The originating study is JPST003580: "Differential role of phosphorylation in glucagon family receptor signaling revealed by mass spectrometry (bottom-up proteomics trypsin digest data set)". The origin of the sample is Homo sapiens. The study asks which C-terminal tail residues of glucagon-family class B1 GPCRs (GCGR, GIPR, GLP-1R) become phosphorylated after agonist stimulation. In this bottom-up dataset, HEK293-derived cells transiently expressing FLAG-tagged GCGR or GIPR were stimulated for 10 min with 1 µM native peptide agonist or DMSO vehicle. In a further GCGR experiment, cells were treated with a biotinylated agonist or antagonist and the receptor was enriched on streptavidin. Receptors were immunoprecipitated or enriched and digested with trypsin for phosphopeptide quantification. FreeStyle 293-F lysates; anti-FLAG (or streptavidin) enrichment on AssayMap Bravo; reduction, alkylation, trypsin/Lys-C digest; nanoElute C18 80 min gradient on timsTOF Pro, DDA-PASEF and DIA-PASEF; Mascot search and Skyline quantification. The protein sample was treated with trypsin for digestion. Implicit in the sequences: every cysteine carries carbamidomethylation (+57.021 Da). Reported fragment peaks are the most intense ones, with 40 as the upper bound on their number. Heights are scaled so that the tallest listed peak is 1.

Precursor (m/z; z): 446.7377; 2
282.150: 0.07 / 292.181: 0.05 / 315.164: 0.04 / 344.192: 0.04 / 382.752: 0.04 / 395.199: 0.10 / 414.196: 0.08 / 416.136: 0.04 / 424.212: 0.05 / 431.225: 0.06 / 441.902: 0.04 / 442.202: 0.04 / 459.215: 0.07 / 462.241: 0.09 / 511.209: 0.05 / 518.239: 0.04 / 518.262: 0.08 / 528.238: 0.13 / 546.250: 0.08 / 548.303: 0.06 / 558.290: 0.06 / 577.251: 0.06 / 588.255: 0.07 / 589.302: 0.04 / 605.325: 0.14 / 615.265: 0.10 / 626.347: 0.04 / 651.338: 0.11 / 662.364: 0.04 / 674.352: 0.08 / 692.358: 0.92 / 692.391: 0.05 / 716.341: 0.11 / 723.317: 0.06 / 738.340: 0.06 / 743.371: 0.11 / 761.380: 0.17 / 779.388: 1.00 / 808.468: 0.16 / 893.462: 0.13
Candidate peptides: {"ISSGSNISK": "very strong"}
PTMs: none
Formula: C36H65N11O15
Calculated monoisotopic mass: 891.4662 Da
Error: -5.9 ppm
Share of listed intensity explained: 57%
Backbone bonds with an ion: 5 of 8
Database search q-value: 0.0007
Protein match: Bifunctional 3'-5' exonuclease/ATP-dependent helicase WRN (WRN, Q14191)
Neutral mass: 891.461 Da
Residues whose order the peaks leave open: S5-N6, I7-K9
Fragment ions:
y8	779.388
y7	692.358
y8-H2O	761.380
y6	605.325
b6-H2O	528.238
b6	546.250
b5-H2O	414.196
y7-H2O	674.352
y5	548.303
internal-SNI	315.164